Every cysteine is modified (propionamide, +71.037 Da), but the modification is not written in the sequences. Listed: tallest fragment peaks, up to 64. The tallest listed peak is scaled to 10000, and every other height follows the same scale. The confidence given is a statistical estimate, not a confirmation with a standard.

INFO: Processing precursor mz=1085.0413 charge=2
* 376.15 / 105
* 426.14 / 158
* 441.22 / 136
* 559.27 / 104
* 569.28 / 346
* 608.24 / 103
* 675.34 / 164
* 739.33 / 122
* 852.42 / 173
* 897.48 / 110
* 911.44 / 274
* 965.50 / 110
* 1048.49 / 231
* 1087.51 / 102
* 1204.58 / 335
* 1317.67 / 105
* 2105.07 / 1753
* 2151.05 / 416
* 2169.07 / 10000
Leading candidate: IM(+15.99)DYSLLLGVHNIDQHER (90%)
Molecular formula: C94H149N27O30S
Calculated mass: 2168.0684 Da
Precursor mass error: -0.2 ppm
Intensity explained: 83%
Bonds covered: 8 of 17
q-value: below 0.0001
Protein's organism: Homo sapiens
Neutral mass: 2168.068 Da
Order not shown by the fragments: I1-D3, Y4-L6, G9-V10, N12-D14, H16-R18
Marked peaks:
y3 441.22
y4 569.28
y7 911.44
y8 1048.49
y10 1204.58
y11 1317.67
y15 2+ 897.48
b3 376.15
b6 739.33
b7 852.42
b8 965.50
b5-H2O 608.24
b6-CH4SO 675.34
parent 2169.07

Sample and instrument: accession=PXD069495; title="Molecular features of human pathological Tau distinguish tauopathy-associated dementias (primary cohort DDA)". The biological source of the sample is Homo sapiens. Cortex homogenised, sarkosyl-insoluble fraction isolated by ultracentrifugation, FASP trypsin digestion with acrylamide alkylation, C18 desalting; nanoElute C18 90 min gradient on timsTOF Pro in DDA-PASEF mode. Recorded for this sample: material: cerebral cortex; clinical group: chronic traumatic encephalopathy; extract: sarkosyl-insoluble fraction. Enzymatic digestion was performed using trypsin. Note that the instrument was timsTOF Pro.